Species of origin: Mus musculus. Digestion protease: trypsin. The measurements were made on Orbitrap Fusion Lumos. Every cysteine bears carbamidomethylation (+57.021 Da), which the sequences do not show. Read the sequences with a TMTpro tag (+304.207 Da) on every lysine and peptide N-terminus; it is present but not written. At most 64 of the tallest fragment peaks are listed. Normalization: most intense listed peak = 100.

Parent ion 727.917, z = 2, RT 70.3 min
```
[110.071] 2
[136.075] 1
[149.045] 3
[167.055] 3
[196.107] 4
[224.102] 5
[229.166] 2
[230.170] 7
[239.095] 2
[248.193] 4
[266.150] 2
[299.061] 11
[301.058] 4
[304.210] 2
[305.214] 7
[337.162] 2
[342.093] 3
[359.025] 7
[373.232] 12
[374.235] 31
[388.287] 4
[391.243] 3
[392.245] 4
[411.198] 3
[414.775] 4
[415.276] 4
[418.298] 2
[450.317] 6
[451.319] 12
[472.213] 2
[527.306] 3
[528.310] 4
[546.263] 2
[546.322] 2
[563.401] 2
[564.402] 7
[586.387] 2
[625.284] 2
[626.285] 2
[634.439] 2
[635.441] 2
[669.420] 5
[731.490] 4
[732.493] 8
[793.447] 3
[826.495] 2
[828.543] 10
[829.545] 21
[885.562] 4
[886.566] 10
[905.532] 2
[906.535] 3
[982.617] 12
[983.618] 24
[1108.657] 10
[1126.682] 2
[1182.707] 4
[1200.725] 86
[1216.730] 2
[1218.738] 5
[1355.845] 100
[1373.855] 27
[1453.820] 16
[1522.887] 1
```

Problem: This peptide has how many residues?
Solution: Number of residues: 8.

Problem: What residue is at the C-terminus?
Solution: Residue: lysine (K).

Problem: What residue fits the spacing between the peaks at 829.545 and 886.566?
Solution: A difference of 57.021 is observed; it matches glycine (G), residue mass 57.021.

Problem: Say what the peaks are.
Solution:
451.319: y1
564.402: y2
635.441: y3
732.493: y4
829.545: y5
415.276: y5 2+
886.566: y6
983.618: y7
472.213: b1
626.285: b3
528.310: b3-H3PO4
793.447: b6-H3PO4
906.535: b7-H3PO4
305.214: intact tag

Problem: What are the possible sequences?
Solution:
#1 S[+79.9663]PGPPALK [0.99]

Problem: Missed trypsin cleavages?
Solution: It has none.

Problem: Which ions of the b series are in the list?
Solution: b1 and b3.

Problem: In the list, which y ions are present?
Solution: y1, y2, y3, y4, y5, y6 and y7.